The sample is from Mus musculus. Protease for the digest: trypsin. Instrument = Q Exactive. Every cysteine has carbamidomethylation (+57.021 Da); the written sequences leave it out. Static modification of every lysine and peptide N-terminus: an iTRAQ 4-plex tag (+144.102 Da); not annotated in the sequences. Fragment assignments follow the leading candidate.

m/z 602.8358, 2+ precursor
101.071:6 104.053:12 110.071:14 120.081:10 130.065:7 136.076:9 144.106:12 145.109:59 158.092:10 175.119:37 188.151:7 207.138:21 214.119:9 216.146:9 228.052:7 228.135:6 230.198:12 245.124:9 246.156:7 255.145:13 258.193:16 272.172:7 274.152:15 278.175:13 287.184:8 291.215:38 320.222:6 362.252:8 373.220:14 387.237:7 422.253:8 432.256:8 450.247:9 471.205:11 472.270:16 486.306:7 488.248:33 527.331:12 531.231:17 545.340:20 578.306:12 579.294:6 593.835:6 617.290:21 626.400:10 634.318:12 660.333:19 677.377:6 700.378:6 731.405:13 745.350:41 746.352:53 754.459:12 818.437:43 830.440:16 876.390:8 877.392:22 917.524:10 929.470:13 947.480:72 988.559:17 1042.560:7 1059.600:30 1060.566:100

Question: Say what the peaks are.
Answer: y9 947.480, tag ion 145.109, y8 818.437, y1 175.119, y5 545.340, b5 660.333, b1 258.193, b7 830.440, y9-H2O 929.470, y7 731.405, y5-H2O 527.331, a1 230.198, y1-NH3 158.092, y2-NH3 245.124, y4 432.256, b2 387.237, prec-H2O++ 593.835

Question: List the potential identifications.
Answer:
1. IESGELGLSR (confidence 0.99)

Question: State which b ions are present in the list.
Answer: b1, b2, b5 and b7.

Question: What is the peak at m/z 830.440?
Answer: The ion b7 gives the peak at m/z 830.440; it corresponds to the first 7 residues (IESGELG), charge 1+.

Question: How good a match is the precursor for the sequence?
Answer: The theoretical value, m/z 602.8363, yields a relative error of -0.9 ppm.